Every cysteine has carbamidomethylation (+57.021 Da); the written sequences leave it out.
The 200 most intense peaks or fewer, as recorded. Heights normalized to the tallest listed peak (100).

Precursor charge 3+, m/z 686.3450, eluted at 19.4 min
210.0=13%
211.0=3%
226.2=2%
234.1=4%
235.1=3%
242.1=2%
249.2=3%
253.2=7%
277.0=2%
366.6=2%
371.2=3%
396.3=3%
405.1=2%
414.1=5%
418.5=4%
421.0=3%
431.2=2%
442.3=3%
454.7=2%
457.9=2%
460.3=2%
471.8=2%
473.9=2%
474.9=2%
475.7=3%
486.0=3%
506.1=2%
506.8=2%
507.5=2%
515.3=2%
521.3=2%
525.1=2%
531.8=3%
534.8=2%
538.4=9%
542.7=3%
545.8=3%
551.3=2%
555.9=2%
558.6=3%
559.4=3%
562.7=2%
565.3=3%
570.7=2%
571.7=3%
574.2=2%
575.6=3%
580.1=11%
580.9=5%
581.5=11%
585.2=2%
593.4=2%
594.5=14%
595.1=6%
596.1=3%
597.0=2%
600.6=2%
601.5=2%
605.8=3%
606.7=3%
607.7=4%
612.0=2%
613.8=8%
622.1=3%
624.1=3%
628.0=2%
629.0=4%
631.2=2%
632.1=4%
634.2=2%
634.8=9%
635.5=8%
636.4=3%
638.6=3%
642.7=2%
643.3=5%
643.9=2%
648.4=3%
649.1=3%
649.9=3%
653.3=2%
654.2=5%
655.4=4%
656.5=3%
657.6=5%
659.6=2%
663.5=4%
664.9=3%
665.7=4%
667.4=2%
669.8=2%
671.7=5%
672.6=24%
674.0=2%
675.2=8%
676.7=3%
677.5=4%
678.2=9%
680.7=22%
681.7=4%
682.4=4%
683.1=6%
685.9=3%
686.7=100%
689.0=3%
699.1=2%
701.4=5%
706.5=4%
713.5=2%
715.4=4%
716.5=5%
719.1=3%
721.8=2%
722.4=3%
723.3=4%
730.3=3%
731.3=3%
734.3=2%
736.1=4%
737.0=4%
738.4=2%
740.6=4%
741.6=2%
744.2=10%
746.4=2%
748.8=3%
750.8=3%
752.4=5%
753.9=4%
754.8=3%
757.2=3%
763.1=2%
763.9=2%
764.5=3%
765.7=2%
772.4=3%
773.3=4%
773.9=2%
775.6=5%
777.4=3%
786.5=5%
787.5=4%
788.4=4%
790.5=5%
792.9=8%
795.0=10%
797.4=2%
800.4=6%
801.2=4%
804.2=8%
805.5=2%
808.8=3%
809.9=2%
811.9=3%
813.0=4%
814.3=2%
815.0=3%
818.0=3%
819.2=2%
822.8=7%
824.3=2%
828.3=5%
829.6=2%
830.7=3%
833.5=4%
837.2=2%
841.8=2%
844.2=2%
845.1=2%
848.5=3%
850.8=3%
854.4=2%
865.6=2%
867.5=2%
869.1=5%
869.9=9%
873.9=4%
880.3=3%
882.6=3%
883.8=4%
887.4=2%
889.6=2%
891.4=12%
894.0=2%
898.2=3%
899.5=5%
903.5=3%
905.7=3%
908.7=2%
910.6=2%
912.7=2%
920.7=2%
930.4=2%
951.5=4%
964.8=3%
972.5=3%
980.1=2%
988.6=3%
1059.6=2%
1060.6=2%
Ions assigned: -
Best match: unassigned

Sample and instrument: Source species: Caenorhabditis elegans. Sample details: strain: N2; genotype: wild type; material: whole worms; time: young adult; extract: amyloid enrichment (water-recovered, NaCl-precipitated insoluble fraction). Enzyme: trypsin. Setup: Orbitrap Fusion Lumos, HCD. Expect fragment mass errors of up to 0.5 m/z.